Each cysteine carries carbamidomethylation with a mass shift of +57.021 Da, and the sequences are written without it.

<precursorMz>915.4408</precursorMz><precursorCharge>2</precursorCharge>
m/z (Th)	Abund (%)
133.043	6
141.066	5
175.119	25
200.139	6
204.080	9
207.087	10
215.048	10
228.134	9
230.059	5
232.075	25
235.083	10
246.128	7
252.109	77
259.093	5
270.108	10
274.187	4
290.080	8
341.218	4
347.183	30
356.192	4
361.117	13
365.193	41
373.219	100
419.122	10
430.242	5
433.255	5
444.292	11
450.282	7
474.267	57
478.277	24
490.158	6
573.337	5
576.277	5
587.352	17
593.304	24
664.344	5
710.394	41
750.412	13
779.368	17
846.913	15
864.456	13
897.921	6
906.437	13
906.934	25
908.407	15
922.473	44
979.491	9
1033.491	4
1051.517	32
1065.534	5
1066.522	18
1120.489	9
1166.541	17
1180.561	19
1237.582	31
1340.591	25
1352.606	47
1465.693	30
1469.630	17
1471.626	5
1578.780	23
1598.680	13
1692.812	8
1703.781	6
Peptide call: HNLIDADEPDHEAVVR - 80%; HNLLDADEPDHEAVVR - 20%
Mass alone cannot separate the I and L versions.
Observed mass: 1828.867 Da
Marked peaks for the leading candidate: 175.12 y1+, 200.14 internal-NL-CO, 228.13 internal-NL, 235.08 b2-NH3+, 252.11 b2+, 274.19 y2+, 341.22 internal-NLI, 347.18 b3-H2O+, 365.19 b3+, 444.29 y4+, 450.28 a4+, 478.28 b4+, 573.34 y5+, 576.28 b5-NH3+, 593.30 b5+, 664.34 b6+, 710.39 y6+, 779.37 b7+, 846.91 y15++, 906.44 precursor-H2O++, 906.93 precursor-NH3++, 908.41 b8+, 922.47 y8+, 1051.52 y9+, 1120.49 b10+, 1166.54 y10+, 1237.58 y11+, 1352.61 y12+, 1465.69 y13+, 1578.78 y14+, 1692.81 y15+

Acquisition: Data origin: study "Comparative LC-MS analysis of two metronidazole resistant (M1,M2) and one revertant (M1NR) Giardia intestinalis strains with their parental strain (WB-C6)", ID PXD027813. Taxonomy: Giardia lamblia ATCC 50803. Trophozoites grown to 80% confluence in TYI-S-33, PBS-washed pellets lysed in octyl glucopyranoside/6 M urea, reduced, alkylated, on-filter trypsin digest; label-free 150 min C18 reversed-phase gradient on Q Exactive Plus Orbitrap. Recorded for this sample: material: trophozoite cells; medium: TYI-S-33; strain: WB-C6; genotype: parental, metronidazole sensitive. Protein cleavage by trypsin. For these measurements the instrument was Q Exactive Plus and fragmentation was done by HCD.